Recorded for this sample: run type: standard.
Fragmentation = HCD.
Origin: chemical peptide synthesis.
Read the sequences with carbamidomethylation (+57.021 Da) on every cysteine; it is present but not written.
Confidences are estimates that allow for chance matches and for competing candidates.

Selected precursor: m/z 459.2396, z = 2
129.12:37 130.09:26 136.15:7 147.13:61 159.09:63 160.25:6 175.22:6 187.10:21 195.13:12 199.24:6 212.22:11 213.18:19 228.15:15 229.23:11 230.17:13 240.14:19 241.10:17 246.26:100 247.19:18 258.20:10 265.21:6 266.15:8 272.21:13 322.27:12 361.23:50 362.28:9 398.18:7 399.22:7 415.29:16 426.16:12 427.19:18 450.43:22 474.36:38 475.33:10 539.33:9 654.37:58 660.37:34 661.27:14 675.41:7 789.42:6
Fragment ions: 660.37 y5 | 789.42 y6 | 130.09 y1-NH3 | 159.09 W immonium
Match: QEWIDVK (probable, 90%)
Modified residues: none
Precursor mass error: -0.9 ppm
Cleavages seen: 2 of 6
Residues the ladder does not order: W3-K7